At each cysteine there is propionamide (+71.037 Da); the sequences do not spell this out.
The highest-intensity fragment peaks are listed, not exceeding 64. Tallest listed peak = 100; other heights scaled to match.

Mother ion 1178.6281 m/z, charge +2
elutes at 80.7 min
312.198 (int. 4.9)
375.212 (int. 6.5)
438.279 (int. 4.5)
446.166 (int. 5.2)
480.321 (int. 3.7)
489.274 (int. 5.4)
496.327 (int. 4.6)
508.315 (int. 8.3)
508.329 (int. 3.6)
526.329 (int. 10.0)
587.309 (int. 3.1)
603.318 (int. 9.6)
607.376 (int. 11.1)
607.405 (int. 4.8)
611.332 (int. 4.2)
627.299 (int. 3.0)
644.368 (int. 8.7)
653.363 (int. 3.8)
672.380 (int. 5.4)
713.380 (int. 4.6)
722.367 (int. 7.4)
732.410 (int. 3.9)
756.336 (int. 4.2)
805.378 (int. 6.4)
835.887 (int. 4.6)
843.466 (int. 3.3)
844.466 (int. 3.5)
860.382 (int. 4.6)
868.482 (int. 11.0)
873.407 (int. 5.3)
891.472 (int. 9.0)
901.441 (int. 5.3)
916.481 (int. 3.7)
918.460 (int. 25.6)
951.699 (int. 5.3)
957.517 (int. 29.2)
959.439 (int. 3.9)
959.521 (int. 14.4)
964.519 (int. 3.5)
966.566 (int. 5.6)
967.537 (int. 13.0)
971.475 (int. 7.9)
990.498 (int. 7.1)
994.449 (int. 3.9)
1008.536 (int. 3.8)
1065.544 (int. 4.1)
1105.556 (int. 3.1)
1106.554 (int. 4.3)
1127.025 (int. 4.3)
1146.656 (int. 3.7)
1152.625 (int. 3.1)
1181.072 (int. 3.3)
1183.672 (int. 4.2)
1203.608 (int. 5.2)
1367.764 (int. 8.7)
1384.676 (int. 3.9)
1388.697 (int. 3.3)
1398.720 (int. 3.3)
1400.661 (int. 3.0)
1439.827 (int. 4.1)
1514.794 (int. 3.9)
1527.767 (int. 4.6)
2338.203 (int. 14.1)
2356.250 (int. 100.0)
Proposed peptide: LLQTM(ox)SDLAPSNLLAQQEVLR
P(correct): 0.90
Lower-ranked matches: none close
Mods: oxidation on M5
Chemical formula: C101H174N28O34S
Species: Homo sapiens
Order not fixed by the main ion series: Q3-M5, S6-D7, P10-S11, N12-L14, A15-Q16, Q17-R21
Fragment ions: y5 = 644.368, y7 +AQ = 843.466, y10 +NLL = 1183.672, y12 +PS = 1367.764, y19++ = 1065.544, b5 = 603.318, b7 +SD = 805.378, b8 +L = 918.460, b8-NH3 = 901.441, b9-H2O = 971.475, prec = 2356.250, y7 M+1 = 844.466

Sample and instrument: The biological source of the sample is Homo sapiens. Conditions of this sample: material: cerebral cortex; clinical group: chronic traumatic encephalopathy; extract: sarkosyl-insoluble fraction. The digesting enzyme was trypsin. Note that the instrument was timsTOF Pro.